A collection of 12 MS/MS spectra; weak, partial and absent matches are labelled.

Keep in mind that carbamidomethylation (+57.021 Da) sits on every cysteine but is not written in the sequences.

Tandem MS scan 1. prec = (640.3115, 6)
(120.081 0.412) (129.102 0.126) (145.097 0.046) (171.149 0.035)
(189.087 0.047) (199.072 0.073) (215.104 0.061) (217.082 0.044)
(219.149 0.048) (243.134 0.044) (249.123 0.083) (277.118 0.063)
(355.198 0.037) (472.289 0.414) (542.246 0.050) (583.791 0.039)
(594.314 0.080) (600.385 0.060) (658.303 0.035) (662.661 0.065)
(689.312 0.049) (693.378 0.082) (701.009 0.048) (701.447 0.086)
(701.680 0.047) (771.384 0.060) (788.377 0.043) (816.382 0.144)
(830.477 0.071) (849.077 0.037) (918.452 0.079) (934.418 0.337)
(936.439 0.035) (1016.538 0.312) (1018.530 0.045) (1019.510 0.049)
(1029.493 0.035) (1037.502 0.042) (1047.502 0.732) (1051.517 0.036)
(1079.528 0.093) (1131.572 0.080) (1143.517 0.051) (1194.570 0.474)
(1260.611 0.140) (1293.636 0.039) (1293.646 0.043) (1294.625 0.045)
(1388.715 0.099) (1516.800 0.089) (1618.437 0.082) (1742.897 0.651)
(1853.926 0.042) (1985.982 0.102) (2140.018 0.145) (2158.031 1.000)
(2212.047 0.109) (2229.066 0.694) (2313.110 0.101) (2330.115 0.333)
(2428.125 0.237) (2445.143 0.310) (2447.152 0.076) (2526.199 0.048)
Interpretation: FETKPDSELFVVDTAGDNEPEKKEDGEETKPLSR, probability 0.99
Formula: C165H258N42O63 | Bond coverage: 20 of 33
Peaks accounted for:
mz,ion
2158.031,y(19)
1047.502,b(9)
2229.066,y(20)
1742.897,y(15)
1194.570,b(10)
472.289,y(4)
120.081,imm(F)
934.418,b(8)
2330.115,y(21)
1016.538,y(9)
2445.143,y(22)
2428.125,y(22)-NH3
2140.018,y(19)-H2O
1260.611,y(11)
2212.047,y(20)-NH3
1985.982,y(17)
1388.715,y(12)
1079.528,y(19)++
1516.800,y(13)
249.123,a(2)
1131.572,y(10)
199.072,internal SE-H2O
830.477,y(7)
662.661,y(17)+++
277.118,b(2)
215.104,internal VD
600.385,y(5)
542.246,internal PDSEL
1019.510,a(9)
689.312,internal PDSELF
701.009,y(18)+++
2526.199,y(23)-H2O
189.087,internal SE-CO
217.082,internal SE
243.134,internal EL
1853.926,y(16)-H2O
1293.636,b(11)
355.198,internal PEK
1029.493,b(9)-H2O

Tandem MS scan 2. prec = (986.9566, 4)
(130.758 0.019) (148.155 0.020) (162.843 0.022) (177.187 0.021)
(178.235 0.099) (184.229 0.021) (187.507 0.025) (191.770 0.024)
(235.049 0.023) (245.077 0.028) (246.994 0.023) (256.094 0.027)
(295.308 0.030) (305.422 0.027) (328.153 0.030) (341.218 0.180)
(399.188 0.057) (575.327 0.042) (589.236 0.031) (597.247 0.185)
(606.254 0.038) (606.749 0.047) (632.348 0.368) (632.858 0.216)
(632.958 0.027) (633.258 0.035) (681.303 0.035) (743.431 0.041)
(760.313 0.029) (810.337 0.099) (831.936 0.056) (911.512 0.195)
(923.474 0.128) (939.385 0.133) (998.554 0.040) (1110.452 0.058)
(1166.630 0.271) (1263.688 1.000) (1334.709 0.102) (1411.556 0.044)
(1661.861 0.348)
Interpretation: ATQHDQEEGNTAEGSEEIDELPTEAPPASPAPAPHPPK, probability 0.90
Formula: C167H254N46O65 | Bond coverage: 15 of 37
Peaks accounted for:
mz,ion
1263.688,y(13)
632.348,y(13)++
1661.861,y(17)
1166.630,y(12)
911.512,y(9)
597.247,b(11)-H2O++
341.218,y(3)
939.385,b(8)
1334.709,y(14)
810.337,b(7)
1110.452,b(10)
399.188,internal PTEA
1411.556,b(13)
575.327,y(5)
743.431,y(7)
998.554,y(10)
606.254,b(11)++
681.303,b(6)
633.258,b(12)-NH3++
328.153,internal PTE
245.077,internal DE

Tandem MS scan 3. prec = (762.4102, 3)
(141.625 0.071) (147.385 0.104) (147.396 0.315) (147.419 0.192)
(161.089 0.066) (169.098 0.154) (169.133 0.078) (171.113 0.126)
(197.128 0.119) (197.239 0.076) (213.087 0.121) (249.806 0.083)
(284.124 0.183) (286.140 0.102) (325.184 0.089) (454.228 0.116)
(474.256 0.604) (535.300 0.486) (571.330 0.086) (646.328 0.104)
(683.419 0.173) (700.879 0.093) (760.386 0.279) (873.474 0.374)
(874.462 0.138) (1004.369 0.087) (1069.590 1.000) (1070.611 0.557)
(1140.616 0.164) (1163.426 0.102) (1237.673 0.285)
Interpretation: no peptide assigned

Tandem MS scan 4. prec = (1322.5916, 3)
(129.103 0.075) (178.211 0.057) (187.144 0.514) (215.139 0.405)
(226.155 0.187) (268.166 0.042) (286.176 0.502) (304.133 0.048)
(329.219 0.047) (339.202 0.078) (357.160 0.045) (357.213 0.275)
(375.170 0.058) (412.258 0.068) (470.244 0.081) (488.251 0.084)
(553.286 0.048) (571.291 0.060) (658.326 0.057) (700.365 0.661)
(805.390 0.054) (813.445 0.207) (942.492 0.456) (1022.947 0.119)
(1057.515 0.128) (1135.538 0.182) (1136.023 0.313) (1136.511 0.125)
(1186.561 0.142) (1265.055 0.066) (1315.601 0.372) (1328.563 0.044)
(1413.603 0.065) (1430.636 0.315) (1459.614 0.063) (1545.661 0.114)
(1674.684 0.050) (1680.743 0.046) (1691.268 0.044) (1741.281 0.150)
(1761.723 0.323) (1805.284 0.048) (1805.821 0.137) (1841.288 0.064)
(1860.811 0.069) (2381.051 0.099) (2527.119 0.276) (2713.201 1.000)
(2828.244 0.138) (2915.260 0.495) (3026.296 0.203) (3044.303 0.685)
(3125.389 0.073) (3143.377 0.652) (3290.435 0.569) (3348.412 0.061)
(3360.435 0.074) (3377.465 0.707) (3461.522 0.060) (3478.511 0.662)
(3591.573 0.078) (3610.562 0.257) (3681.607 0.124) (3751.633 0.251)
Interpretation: TLAAMTSFVESDGEGAEPKPSVSEDDEEDELPARDEL, probability 0.99
Formula: C165H257N41O70S | Bond coverage: 24 of 36
Peaks accounted for:
mz,ion
2713.201,y(25)
3377.465,y(31)
3044.303,y(28)
3478.511,y(32)
700.365,y(6)
3143.377,y(29)
3290.435,y(30)
187.144,a(2)
286.176,b(3)
2915.260,y(27)
942.492,y(8)
215.139,b(2)
1315.601,y(11)
1761.723,y(15)
1430.636,y(12)
2527.119,y(23)
357.213,b(4)
3751.633,y(35)
813.445,y(7)
3026.296,y(28)-H2O
226.155,internal PK
1186.561,y(10)
2828.244,y(26)
1057.515,y(9)
1022.947,y(18)++
1545.661,y(13)
2381.051,y(21)-H2O
488.251,b(5)
470.244,b(5)-H2O
3591.573,y(33)-H2O
339.202,b(4)-H2O
3360.435,y(31)-NH3
3125.389,y(29)-H2O
1860.811,y(16)
412.258,internal KPSV
1413.603,y(12)-NH3
3461.522,y(32)-NH3
571.291,b(6)-H2O
375.170,internal AAMT
658.326,b(7)-H2O
805.390,b(8)-H2O
1674.684,y(14)
1805.284,y(33)++
304.133,internal AMT
329.219,a(4)
1680.743,y(31)-NH3++
268.166,b(3)-H2O

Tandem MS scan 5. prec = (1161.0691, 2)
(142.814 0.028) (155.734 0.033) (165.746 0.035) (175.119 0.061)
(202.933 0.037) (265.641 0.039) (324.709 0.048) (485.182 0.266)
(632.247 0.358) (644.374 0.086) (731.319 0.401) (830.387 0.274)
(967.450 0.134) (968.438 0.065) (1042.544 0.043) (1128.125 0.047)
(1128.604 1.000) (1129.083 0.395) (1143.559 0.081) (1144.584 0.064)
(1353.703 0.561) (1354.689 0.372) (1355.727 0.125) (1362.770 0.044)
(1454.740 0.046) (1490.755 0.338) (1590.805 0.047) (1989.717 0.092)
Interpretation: unassigned

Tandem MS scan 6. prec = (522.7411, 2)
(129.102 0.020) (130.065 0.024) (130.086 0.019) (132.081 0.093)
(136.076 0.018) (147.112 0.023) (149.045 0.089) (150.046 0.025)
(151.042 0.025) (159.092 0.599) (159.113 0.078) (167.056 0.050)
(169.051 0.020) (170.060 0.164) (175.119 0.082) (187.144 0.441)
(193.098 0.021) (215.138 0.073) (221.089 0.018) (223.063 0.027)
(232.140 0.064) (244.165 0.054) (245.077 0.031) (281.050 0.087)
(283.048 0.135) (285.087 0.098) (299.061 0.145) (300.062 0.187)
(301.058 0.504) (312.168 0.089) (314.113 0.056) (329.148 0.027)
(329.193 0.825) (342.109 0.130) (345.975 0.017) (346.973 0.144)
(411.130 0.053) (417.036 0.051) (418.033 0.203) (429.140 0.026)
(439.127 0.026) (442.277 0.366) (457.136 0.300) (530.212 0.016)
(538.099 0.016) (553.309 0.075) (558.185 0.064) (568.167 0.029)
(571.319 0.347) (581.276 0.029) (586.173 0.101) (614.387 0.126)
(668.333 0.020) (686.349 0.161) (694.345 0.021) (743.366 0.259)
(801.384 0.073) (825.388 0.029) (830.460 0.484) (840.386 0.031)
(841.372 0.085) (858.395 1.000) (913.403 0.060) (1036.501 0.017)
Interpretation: unassigned

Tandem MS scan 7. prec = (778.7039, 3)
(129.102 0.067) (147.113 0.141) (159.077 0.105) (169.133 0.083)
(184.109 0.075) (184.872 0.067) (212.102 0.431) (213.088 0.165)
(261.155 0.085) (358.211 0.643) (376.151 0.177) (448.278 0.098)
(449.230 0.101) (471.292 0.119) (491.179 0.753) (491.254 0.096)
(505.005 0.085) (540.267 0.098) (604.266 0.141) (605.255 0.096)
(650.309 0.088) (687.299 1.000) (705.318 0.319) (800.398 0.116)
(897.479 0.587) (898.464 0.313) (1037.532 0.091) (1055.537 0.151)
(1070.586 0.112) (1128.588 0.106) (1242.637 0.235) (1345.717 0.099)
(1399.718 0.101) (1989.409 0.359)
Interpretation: no reliable match

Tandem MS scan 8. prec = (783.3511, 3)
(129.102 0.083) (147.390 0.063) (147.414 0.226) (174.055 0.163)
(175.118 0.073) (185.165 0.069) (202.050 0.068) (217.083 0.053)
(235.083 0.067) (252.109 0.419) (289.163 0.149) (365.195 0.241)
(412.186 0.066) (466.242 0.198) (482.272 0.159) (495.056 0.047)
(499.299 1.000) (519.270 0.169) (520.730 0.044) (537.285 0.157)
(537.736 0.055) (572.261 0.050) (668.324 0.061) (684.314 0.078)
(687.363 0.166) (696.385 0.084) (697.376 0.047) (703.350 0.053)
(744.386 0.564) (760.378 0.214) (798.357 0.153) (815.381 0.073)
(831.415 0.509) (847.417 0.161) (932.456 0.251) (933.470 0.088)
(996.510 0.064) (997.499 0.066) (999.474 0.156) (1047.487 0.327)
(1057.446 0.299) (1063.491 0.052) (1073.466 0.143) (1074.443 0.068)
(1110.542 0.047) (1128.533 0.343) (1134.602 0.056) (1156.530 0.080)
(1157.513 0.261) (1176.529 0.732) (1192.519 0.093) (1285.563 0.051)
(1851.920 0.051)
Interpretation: unknown

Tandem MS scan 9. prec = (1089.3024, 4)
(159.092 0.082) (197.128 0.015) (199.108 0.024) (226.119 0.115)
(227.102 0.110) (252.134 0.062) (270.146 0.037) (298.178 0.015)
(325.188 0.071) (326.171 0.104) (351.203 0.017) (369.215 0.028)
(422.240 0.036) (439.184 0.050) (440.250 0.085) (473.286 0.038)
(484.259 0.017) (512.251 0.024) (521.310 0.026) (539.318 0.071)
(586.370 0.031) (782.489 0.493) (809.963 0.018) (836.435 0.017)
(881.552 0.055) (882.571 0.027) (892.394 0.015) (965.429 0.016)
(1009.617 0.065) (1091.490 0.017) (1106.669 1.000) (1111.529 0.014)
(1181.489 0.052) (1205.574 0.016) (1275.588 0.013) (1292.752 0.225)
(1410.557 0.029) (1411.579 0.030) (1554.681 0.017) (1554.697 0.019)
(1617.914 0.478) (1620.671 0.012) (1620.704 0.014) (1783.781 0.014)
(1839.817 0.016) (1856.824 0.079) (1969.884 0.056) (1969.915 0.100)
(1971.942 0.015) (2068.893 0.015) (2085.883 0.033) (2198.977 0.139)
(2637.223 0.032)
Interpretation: NDPPEDGPEKDESPLYSSQLPATVAVPEVWPQVPVIAINR, probability 0.90
Formula: C195H301N49O64 | Bond coverage: 13 of 39
Peaks accounted for:
mz,ion
1106.669,y(10)
782.489,y(7)
1617.914,y(14)
1292.752,y(11)
2198.977,b(20)
226.119,internal PQ
227.102,internal PE
326.171,internal VPE
440.250,internal PATVA
159.092,imm(W)
325.188,internal PQV
539.318,internal PATVAV
1009.617,y(9)
252.134,internal PAT-H2O
881.552,y(8)
439.184,internal DPPE
473.286,y(4)
270.146,internal PAT
422.240,internal PQVP
2085.883,b(19)
586.370,y(5)
1410.557,b(13)
369.215,internal PATV
521.310,internal PQVPV
199.108,internal PE-CO
512.251,internal PEVW
1091.490,b(20)-NH3++
197.128,internal VP
2068.893,b(19)-NH3
892.394,b(16)++
298.178,internal SPL
1783.781,b(16)
1620.704,b(15)
1275.588,b(24)-NH3++

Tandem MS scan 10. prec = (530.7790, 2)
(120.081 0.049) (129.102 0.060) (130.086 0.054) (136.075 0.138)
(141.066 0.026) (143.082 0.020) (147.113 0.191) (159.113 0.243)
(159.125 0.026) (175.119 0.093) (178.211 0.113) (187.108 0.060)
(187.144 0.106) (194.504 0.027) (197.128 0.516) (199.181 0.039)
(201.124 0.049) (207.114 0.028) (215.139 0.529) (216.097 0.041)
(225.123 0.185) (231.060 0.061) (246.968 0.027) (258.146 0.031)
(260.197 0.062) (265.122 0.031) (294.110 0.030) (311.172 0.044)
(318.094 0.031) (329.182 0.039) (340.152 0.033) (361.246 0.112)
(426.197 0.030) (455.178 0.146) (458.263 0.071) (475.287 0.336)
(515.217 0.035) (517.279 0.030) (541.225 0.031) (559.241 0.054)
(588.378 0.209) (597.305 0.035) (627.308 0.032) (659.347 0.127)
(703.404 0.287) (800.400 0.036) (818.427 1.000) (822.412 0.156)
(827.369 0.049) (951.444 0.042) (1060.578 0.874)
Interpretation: ELDDINTIK, probability 0.99
Formula: C45H77N11O18 | Bond coverage: 7 of 8
Peaks accounted for:
mz,ion
818.427,y(7)
215.139,a(2)
475.287,y(4)
703.404,y(6)
588.378,y(5)
147.113,y(1)
225.123,b(2)-H2O
455.178,b(4)-H2O
361.246,y(3)
458.263,y(4)-NH3
260.197,y(2)
231.060,internal DD
129.102,y(1)-H2O
130.086,y(1)-NH3
311.172,internal INT-H2O
216.097,internal NT
329.182,internal INT
340.152,b(3)-H2O

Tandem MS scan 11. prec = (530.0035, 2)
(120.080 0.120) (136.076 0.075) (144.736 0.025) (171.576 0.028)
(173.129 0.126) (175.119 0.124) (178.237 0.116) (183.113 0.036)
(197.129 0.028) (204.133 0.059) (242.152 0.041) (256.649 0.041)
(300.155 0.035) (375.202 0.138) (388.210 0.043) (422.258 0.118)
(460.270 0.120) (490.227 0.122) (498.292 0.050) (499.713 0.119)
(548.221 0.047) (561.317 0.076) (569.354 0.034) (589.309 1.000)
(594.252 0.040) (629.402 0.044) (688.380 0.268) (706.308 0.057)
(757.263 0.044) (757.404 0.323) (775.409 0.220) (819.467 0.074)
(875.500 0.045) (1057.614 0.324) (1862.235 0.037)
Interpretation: unknown

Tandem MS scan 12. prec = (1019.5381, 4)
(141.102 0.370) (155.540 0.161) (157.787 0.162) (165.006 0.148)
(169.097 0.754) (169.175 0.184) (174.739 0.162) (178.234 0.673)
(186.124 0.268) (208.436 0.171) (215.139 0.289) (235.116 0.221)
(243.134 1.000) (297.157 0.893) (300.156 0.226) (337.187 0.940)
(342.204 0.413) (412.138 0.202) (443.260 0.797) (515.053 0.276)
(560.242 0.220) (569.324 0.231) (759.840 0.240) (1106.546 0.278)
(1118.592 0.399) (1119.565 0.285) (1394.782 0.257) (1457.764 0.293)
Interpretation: ELVIEGINPPAPHVAFSTIPAPAPAQPVAATSNVQM[Oxidation]PAQK, probability 0.60
Peaks accounted for:
mz,ion
243.134,b(2)
337.187,internal PAPA
297.157,internal PAQ
443.260,y(4)
342.204,b(3)
1457.764,y(14)
215.139,a(2)
1119.565,y(10)
300.156,internal IEG

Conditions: Species in the dataset: Spodoptera frugiperda and Trichoplusia ni. Digestion of the proteins employed trypsin. Fragments with a clear isotope pattern were recalculated as singly charged ions.